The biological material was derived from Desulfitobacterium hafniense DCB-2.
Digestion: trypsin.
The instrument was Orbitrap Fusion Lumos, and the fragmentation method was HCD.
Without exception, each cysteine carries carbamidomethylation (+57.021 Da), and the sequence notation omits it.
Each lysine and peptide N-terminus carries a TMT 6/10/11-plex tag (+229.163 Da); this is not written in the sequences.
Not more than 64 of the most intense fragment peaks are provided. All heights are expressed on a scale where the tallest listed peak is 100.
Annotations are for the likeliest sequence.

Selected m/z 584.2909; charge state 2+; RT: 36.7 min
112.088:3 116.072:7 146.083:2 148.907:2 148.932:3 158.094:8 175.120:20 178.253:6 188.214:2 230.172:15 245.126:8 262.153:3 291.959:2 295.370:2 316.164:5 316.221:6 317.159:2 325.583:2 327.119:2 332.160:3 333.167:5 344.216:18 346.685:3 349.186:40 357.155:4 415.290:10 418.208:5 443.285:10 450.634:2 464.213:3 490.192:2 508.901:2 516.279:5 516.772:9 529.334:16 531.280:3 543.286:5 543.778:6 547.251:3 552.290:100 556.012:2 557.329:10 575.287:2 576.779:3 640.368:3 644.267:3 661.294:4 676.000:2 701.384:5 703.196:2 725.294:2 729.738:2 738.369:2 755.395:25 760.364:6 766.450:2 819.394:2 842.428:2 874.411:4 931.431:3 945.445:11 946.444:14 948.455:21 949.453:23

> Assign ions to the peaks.
* 175.12 = y1 +R
* 262.15 = y2 +S
* 349.19 = y3 +S
* 464.21 = y4 +D
* 725.29 = y6 +NM(ox)
* 344.22 = b1 +N
* 443.29 = b2 +V
* 557.33 = b3 +N
* 819.39 = b5 +M(ox)D
* 158.09 = y1-NH3
* 245.13 = y2-NH3
* 332.16 = y3-NH3
* 547.25 = y5-CH4SO
* 661.29 = y6-CH4SO
* 760.36 = y7-CH4SO
* 640.37 = b4-CH4SO
* 755.40 = b5-CH4SO
* 842.43 = b6-CH4SO
* 316.22 = a1
* 415.29 = a2
* 529.33 = a3
* 552.29 = parent-CH4SO²⁺
* 575.29 = parent-H2O²⁺
* 112.09 = Imm-R-NH3
* 230.17 = whole tag

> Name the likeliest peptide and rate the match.
NVNM(ox)DSSR (confidence 99%)